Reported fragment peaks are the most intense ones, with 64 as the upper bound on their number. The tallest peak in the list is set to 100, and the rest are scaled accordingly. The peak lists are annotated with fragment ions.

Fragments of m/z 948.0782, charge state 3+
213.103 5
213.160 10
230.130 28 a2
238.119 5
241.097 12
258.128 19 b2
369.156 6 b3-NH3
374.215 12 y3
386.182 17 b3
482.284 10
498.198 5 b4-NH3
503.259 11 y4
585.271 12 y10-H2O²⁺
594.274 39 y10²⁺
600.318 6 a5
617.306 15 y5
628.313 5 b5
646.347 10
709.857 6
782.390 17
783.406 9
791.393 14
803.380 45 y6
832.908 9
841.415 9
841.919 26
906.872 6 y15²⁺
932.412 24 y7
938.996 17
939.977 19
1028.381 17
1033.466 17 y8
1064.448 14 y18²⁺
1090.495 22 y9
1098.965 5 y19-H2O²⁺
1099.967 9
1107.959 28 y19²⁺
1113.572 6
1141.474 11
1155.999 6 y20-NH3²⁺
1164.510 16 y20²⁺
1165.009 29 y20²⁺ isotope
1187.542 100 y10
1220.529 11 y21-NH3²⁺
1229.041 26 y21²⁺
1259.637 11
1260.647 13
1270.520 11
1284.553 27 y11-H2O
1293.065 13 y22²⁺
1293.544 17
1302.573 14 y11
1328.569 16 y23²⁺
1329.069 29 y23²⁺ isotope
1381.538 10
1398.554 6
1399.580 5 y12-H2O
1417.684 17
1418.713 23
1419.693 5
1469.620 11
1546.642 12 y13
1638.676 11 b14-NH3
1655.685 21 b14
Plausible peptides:
  WAQELSSLDHEEDDPGTEWNEQAR, 0.99
Formula: C120H172N34O47
Mass error: +0.5 ppm
Matched intensity: 66%
Bonds covered: 17 of 23
Measured neutral mass: 2841.213 Da
Stretches of unproven order: S7-D9, H10-E11, E12-D13, Q22-R24

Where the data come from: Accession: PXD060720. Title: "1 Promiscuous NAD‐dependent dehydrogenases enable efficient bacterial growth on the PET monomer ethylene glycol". The sample comes from Paracoccus denitrificans SD1. The study asks which enzymes let Paracoccus denitrificans grow on the PET monomer ethylene glycol. Label-free whole-cell proteomics compared cells grown on ethylene glycol with cells grown on glyoxylate, and also profiled laboratory-evolved strains grown on ethylene glycol. Sample details: material: cells. The protease used was trypsin. Recorded with HCD fragmentation (instrument: Orbitrap Exploris 480).